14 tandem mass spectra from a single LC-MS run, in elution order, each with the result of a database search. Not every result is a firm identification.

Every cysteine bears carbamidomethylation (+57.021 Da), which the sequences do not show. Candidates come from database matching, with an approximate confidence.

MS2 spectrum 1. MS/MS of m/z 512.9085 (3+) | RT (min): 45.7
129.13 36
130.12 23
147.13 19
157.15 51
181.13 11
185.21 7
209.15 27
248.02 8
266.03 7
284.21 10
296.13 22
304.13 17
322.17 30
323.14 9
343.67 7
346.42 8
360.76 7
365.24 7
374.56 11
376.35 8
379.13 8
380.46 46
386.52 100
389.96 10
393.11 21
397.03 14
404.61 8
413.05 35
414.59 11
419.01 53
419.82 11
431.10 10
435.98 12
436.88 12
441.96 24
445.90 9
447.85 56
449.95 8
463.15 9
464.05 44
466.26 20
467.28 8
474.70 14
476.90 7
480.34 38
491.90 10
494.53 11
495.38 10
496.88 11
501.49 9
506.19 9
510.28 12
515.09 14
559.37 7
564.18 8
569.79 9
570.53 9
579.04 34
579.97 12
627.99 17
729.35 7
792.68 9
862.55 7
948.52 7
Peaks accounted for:
147.13	y1 +K
284.21	y2 +H
397.03	y3 +I
564.18	y4 +S(+79.97)
185.21	b2 +AI
322.17	b3 +H
393.11	b4 +A
129.13	y1-H2O
266.03	y2-H2O
379.13	y3-H2O
466.26	y4-H3PO4
862.55	y7-H3PO4
304.13	b3-H2O
157.15	a2
365.24	a4
419.01	y11-H3PO4+++ or b11+++
467.28	y4-H3PO4 isotope
Peptide candidates:
  AIHASPST(+79.97)KS(+79.97)IHK, probability 55%
  AIHASPS(+79.97)TKS(+79.97)IHK, probability 40%
Measured neutral mass: 1535.704 Da

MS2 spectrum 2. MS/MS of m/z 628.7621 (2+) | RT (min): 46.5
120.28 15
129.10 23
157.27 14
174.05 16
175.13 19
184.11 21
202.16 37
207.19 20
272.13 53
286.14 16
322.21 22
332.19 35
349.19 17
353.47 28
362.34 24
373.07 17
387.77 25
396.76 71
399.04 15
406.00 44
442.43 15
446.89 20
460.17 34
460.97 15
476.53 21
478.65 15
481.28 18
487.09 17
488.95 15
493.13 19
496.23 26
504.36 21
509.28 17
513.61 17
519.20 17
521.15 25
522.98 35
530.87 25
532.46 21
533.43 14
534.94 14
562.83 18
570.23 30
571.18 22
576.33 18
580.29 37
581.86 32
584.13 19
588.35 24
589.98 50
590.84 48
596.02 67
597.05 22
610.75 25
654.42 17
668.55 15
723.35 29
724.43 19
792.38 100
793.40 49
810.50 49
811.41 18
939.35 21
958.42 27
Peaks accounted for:
175.13	y1 +R
272.13	y2 +P
373.07	y3 +T
460.17	y4 +S
654.42	y6 +GH
202.16	b2 +NS
349.19	b3 +F
723.35	y7-H3PO4
810.50	y8-H3PO4
406.00	y8-H3PO4++
522.98	y10-H3PO4++
184.11	b2-H2O
332.19	b3-NH3
174.05	a2
811.41	y8-H3PO4 isotope
Peptide candidates:
  NSFSS(+79.97)GHSTPR, probability 95%
Measured neutral mass: 1255.510 Da

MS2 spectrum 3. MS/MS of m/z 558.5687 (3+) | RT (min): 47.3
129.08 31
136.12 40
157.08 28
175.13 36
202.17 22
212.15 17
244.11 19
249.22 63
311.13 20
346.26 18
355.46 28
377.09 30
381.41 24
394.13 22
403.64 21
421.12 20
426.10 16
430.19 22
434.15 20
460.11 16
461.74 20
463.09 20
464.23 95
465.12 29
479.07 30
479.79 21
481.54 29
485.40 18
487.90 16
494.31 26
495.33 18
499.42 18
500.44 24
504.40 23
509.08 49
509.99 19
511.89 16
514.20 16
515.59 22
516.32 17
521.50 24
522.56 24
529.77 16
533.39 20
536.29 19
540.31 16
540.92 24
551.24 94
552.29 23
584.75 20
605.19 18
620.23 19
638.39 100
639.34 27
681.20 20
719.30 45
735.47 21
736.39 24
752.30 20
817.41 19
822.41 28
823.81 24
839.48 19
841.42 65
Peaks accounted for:
175.13	y1 +R
377.09	y3 +SD
464.23	y4 +S
551.24	y5 +S
752.30	y7 +NS
479.07	b4
461.74	b9++
620.23	y6-H2O
244.11	b3-H3PO4
494.31	b5-H3PO4
157.08	b2-H3PO4 or y1-H2O
638.39	y6 or b7-H3PO4
465.12	y4 isotope
552.29	y5 isotope
Peptide candidates:
  SS(+79.97)SHIGSVSNSSSSDR, probability 50%
  S(+79.97)SSHIGSVSNSSSSDR, probability 30%
  SSS(+79.97)HIGSVSNSSSSDR, probability 15%
Measured neutral mass: 1672.684 Da

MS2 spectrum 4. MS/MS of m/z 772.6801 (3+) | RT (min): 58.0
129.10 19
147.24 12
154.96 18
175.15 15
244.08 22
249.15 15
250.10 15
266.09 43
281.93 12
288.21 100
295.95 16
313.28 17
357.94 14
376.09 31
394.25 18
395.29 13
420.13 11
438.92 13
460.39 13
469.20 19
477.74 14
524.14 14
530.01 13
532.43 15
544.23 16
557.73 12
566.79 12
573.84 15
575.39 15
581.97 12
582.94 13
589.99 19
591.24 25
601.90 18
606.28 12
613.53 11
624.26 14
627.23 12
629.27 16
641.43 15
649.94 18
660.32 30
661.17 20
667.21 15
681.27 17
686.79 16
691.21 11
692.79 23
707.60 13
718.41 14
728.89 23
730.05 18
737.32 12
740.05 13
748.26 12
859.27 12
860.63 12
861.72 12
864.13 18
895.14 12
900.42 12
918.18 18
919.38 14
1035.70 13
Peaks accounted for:
175.15	y1 +R
288.21	y2 +I
591.24	y5 +STD
641.43	y10++
266.09	b2 +HQ
394.25	b3 +Q
748.26	b7
575.39	b11++
660.32	y6-H3PO4
376.09	b3-H2O
Peptide candidates:
  HQQPVASSTVNS(+79.97)NKS(+79.97)STDIR, probability 50%
  HQQPVASSTVNS(+79.97)NKSS(+79.97)TDIR, probability 10%
  HQQPVASST(+79.97)VNSNKS(+79.97)STDIR, probability 10%
  HQQPVASS(+79.97)TVNSNKS(+79.97)STDIR, probability 5%
  something unlisted, probability 25%
Measured neutral mass: 2315.018 Da

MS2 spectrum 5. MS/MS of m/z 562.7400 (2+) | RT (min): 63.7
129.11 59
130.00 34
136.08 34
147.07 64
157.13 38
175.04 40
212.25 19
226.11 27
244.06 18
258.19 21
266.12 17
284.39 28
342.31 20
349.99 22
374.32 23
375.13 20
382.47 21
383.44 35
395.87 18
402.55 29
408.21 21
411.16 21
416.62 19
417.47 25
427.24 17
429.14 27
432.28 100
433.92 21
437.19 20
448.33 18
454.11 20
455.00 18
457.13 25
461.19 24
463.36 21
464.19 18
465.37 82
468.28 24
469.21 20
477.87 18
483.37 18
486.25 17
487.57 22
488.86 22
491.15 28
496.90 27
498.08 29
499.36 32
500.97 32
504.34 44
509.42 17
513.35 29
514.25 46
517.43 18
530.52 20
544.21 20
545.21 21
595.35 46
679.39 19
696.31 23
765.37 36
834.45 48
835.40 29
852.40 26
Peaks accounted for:
175.04	y1 +R
432.28	y4 +GSI
595.35	y5 +Y
696.31	y6 +T
429.14	b4
679.39	y6-NH3
244.06	b3-H3PO4
411.16	b4-H2O
157.13	b2-H3PO4 or y1-H2O
852.40	b9-H3PO4 or y8-H2O
136.08	imm. Y
Peptide candidates:
  SS(+79.97)SSTYGSIR, probability 35%
  S(+79.97)SSSTYGSIR, probability 25%
  SSS(+79.97)STYGSIR, probability 20%
  SSSS(+79.97)TYGSIR, probability 20%
Measured neutral mass: 1123.465 Da

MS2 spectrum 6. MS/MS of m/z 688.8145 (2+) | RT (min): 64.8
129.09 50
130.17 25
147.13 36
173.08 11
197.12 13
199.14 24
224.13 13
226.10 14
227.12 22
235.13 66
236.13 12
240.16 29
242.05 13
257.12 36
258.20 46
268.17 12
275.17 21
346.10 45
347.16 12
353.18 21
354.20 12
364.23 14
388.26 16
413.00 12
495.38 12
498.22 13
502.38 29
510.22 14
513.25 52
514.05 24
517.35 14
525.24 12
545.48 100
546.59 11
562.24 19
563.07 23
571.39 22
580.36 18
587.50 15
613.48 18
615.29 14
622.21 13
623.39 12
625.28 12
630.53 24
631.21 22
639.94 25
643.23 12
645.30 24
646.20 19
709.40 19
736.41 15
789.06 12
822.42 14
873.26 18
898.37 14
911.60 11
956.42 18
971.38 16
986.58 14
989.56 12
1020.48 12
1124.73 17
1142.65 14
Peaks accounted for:
147.13	y1 +K
275.17	y2 +Q
388.26	y3 +L
517.35	y4 +E
1142.65	y9
235.13	b2 +HP
364.23	b3 +E
989.56	b8
129.09	y1-H2O
257.12	y2-H2O
258.20	y2-NH3
346.10	b3-H2O
513.25	b4-H2O
971.38	b8-H2O
639.94	p-H3PO4++
514.05	b4-H2O isotope
Peptide candidates:
  HPES(+79.97)SLEELQK, probability 60%
  HPESS(+79.97)LEELQK, probability 40%
Measured neutral mass: 1375.614 Da

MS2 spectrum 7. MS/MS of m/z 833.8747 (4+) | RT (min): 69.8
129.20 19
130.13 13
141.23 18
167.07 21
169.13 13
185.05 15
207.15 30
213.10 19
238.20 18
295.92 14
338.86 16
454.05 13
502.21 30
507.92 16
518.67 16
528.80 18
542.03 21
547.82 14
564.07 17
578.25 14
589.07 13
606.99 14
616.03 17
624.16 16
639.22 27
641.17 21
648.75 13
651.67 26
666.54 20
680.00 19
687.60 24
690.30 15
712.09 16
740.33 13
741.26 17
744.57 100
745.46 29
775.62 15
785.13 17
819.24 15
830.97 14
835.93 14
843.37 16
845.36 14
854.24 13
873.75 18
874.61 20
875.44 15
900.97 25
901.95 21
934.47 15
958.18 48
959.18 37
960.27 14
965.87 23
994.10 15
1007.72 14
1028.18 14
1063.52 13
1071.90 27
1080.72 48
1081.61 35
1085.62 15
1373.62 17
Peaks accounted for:
207.15	y2 +TS
564.07	y5 +EVE
129.20	b2++ +KQ
775.62	b6
874.61	b7 +V
616.03	b11++
651.67	b12++ +A
680.00	b13++ +G
744.57	b14++ +E
843.37	b16++ +PT
900.97	b17++ +D
965.87	b18++ +E
1080.72	b20++ +TE
Peptide candidates:
  KQQHRPVPATSAGEPTDETEPES(+79.97)DTEVETS, probability 45%
  KQQHRPVPATSAGEPTDETEPESDT(+79.97)EVETS, probability 30%
  KQQHRPVPATSAGEPTDET(+79.97)EPESDTEVETS, probability 10%
  something unlisted, probability 15%
Measured neutral mass: 3331.470 Da

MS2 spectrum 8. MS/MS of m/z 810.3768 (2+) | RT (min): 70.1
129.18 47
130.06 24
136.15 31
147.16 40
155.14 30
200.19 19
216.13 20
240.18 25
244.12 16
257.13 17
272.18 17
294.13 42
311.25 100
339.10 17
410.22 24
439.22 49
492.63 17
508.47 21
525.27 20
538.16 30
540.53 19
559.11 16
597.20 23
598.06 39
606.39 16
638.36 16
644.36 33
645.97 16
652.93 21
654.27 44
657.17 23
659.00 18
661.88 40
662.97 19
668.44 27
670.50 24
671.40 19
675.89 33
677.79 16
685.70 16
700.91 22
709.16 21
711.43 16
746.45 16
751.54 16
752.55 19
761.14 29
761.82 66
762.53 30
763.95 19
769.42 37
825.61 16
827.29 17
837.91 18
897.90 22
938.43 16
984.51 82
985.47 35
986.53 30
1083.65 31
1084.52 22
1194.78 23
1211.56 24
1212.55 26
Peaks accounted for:
147.16	y1 +K
294.13	y2 +F
525.27	y5 +SSG
654.27	y6 +E
769.42	y7 +D
984.51	y9 +SK
1083.65	y10 +V
1211.56	y11 +Q
606.39	y11++
670.50	y12++ +Q
129.18	y1-H2O
311.25	b3-H3PO4
439.22	b4-H3PO4
538.16	b5-H3PO4
761.82	p-H3PO4++
985.47	y9 isotope
Peptide candidates:
  S(+79.97)LQQVSKDESSGFK, probability 99%
Measured neutral mass: 1618.739 Da

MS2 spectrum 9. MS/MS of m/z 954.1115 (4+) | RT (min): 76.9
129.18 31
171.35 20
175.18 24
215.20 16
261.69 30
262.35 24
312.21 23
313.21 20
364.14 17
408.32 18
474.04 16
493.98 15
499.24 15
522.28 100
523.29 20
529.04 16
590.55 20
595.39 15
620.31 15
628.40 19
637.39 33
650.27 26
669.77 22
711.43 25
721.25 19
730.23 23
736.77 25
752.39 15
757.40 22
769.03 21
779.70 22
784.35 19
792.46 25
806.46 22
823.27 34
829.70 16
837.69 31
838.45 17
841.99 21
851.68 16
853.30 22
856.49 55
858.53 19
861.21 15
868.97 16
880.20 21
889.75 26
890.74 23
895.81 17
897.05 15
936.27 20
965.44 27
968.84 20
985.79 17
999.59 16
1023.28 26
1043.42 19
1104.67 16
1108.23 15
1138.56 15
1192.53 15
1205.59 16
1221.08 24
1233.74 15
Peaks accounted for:
175.18	y1 +R
312.21	y2 +H
522.28	y4 +PL
261.69	y4++
637.39	y5 +D
965.44	y8 +DNV
752.39	b14++
408.32	y3-NH3
620.31	y5-NH3
1192.53	y10-NH3
523.29	y4 isotope
Peptide candidates:
  SGSTTDDDKGS(+79.97)DKEDVM(+15.99)GDGS(+79.97)NDDDEDNVDPLHR, probability 10%
  SGS(+79.97)TTDDDKGSDKEDVM(+15.99)GDGS(+79.97)NDDDEDNVDPLHR, probability 10%
  S(+79.97)GSTTDDDKGSDKEDVM(+15.99)GDGS(+79.97)NDDDEDNVDPLHR, probability 10%
  SGSTT(+79.97)DDDKGSDKEDVM(+15.99)GDGS(+79.97)NDDDEDNVDPLHR, probability 10%
  something unlisted, probability 60%
Measured neutral mass: 3812.417 Da

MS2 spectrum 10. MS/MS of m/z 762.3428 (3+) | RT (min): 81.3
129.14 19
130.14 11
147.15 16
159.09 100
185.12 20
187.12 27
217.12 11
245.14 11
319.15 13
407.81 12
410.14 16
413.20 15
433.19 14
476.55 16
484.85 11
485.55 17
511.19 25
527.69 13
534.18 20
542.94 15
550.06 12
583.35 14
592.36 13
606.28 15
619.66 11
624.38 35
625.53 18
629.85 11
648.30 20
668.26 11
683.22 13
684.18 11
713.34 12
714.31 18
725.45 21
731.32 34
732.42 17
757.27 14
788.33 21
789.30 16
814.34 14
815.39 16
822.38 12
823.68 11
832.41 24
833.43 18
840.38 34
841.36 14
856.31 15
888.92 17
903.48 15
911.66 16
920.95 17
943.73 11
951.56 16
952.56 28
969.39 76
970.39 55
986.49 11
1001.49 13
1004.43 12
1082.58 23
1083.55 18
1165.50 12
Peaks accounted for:
147.15	y1 +K
319.15	y3 +GD
433.19	y4 +N
217.12	y4++
534.18	y5 +T
648.30	y6 +N
1001.49	y9 +ATT(+79.97)
159.09	b2 +SA
410.14	b4 +NH
511.19	b5 +T
624.38	b6 +L
725.45	b7 +T
840.38	b8 +D
969.39	b9 +E
1082.58	b10 +L
592.36	b11++ +T
129.14	y1-H2O
731.32	y7-H3PO4
832.41	y8-H3PO4
903.48	y9-H3PO4
1004.43	y10-H3PO4
606.28	b6-H2O
583.35	b11-H2O++
245.14	a3 or y2-NH3
822.38	b8-H2O or y15-H2O++
625.53	b6 isotope
732.42	y7-H3PO4 isotope
841.36	b8 isotope
970.39	b9 isotope
1083.55	b10 isotope
Peptide candidates:
  SANHTLTDELTTATT(+79.97)NTNGDK, probability 65%
  SANHTLTDELTTAT(+79.97)TNTNGDK, probability 25%
Measured neutral mass: 2284.007 Da

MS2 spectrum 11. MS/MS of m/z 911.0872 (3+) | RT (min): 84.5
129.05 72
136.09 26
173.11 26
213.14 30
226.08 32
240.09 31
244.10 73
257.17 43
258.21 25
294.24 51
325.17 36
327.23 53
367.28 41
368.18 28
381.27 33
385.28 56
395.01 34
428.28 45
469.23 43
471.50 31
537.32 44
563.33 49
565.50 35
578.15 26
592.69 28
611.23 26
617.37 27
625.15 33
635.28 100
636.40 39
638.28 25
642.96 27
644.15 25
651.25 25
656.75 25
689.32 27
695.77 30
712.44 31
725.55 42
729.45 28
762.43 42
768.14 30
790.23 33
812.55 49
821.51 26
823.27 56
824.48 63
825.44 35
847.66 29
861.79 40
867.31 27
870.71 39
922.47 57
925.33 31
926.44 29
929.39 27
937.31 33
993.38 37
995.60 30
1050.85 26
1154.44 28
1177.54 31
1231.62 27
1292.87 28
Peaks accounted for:
244.10	y2 +PK
213.14	y3++ +T(+79.97)
635.28	y5 +PL
823.27	y7 +ST
922.47	y8 +V
993.38	y9 +A
257.17	b2 +KQ
385.28	b3 +Q
592.69	b12++
1154.44	b23++
226.08	y2-H2O
327.23	y3-H3PO4
537.32	y5-H3PO4
617.37	y5-H2O
638.28	y6-H3PO4
824.48	y8-H3PO4
129.05	y1-H2O or b2++
1292.87	b25++ or y25-H2O++
636.40	y5 isotope
825.44	y8-H3PO4 isotope
Peptide candidates:
  KQQPTGDSTPSGTAT(+79.97)NSAVSTPLT(+79.97)PK, probability 20%
  KQQPTGDSTPSGT(+79.97)ATNSAVSTPLT(+79.97)PK, probability 20%
  KQQPTGDSTPSGTATNS(+79.97)AVSTPLT(+79.97)PK, probability 15%
  KQQPTGDST(+79.97)PSGTATNSAVSTPLT(+79.97)PK, probability 15%
  something unlisted, probability 30%
Measured neutral mass: 2730.240 Da

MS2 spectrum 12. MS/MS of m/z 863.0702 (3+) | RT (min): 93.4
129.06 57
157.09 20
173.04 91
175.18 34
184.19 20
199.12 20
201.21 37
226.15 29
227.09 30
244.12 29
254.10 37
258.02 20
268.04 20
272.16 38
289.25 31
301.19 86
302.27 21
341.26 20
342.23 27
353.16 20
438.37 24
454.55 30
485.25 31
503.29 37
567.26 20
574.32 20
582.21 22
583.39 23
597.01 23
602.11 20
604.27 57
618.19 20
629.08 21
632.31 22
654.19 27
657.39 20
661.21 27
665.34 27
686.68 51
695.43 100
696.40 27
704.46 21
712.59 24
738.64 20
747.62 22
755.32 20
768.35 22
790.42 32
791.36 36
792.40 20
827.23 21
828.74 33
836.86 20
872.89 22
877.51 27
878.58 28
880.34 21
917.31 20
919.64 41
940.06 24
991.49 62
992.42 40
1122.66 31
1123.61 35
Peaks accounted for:
175.18	y1 +R
289.25	y2 +N
503.29	y4 +TI
604.27	y5 +T
790.42	y7 +SV
877.51	y8 +S
991.49	y9 +N
1122.66	y10 +M
661.21	y12++ +PT
836.86	y15++ +PSS(+79.97)
201.21	b2 +TV
272.16	b3 +A
157.09	y1-H2O
695.43	y13-H3PO4++
254.10	b3-H2O
173.04	a2
244.12	a3
Peptide candidates:
  TVAADQSATAPSS(+79.97)PTMNSSVTTINR, probability 60%
  TVAADQSATAPS(+79.97)SPTMNSSVTTINR, probability 15%
  TVAADQS(+79.97)ATAPSSPTMNSSVTTINR, probability 10%
  TVAADQSAT(+79.97)APSSPTMNSSVTTINR, probability 10%
Measured neutral mass: 2586.189 Da

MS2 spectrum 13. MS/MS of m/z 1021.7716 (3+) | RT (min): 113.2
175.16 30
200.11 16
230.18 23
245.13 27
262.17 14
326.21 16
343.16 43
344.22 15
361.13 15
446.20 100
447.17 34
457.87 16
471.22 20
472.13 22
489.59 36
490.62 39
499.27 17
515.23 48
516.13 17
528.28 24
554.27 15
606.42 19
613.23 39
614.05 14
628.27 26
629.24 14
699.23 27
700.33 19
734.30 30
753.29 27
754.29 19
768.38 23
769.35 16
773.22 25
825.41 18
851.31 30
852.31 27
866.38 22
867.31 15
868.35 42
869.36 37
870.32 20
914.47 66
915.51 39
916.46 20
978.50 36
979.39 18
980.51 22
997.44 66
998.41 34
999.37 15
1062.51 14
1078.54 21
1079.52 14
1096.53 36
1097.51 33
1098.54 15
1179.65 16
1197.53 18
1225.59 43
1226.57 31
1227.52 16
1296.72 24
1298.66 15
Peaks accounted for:
175.16	y1 +R
262.17	y2 +S
446.20	y4 +PS
613.23	y5 +S(+79.97)
343.16	b3 +RAD
471.22	b4 +Q
528.28	b5 +G
753.29	b7 +PQ
868.35	b8 +D
997.44	b9 +E
499.27	b9++
1096.53	b10 +V
1225.59	b11 +E
245.13	y2-NH3
515.23	y5-H3PO4
628.27	y6-H3PO4
866.38	y8-H2O
326.21	b3-NH3
1078.54	b10-H2O
200.11	a2
1197.53	a11
447.17	y4 isotope
516.13	y5-H3PO4 isotope
614.05	y5 isotope
629.24	y6-H3PO4 isotope
867.31	y8-H2O isotope
998.41	b9 isotope
1226.57	b11 isotope
Peptide candidates:
  RADQGPQDEVEAT(+79.97)QMNDLTSAIS(+79.97)PSSR, probability 45%
  RADQGPQDEVEATQMNDLTS(+79.97)AIS(+79.97)PSSR, probability 35%
  RADQGPQDEVEATQMNDLT(+79.97)SAIS(+79.97)PSSR, probability 10%
Measured neutral mass: 3062.293 Da

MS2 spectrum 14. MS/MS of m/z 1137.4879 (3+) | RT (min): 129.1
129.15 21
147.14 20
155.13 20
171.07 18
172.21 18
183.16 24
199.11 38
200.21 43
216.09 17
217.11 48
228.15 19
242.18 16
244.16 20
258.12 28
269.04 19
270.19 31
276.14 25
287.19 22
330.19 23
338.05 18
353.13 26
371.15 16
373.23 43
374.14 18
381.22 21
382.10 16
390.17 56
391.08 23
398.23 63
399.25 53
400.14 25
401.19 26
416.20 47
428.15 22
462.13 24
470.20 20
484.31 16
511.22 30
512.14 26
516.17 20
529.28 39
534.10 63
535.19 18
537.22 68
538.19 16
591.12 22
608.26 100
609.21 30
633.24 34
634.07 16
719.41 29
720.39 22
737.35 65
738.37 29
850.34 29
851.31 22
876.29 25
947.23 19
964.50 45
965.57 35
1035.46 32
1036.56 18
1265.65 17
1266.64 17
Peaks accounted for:
147.14	y1 +K
276.14	y2 +E
390.17	y3 +N
537.22	y4 +F
608.26	y5 +A
737.35	y6 +E
850.34	y7 +I
964.50	y8 +N
1035.46	y9 +A
1265.65	y11 +ET
633.24	y11++
200.21	b2 +QA
287.19	b3 +S
416.20	b4 +E
529.28	b5 +L
129.15	y1-H2O
258.12	y2-H2O
719.41	y6-H2O
183.16	b2-NH3
511.22	b5-H2O
269.04	b3-H2O or y4++
538.19	y4 isotope
609.21	y5 isotope
738.37	y6 isotope
1036.56	y9 isotope
Peptide candidates:
  QASELPSS(+79.97)FDVNEGDGSESEETANIEAFNEK, probability 40%
  QASELPS(+79.97)SFDVNEGDGSESEETANIEAFNEK, probability 25%
  QASELPSSFDVNEGDGSES(+79.97)EETANIEAFNEK, probability 10%
  QASELPSSFDVNEGDGS(+79.97)ESEETANIEAFNEK, probability 10%
Measured neutral mass: 3409.442 Da

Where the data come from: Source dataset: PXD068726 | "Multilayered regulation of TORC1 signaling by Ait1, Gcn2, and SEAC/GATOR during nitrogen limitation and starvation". Source organism: Saccharomyces cerevisiae. The proteins underwent trypsin digestion. Recorded on Orbitrap Fusion Lumos. MS2 resolution: low (0.5 m/z tolerance).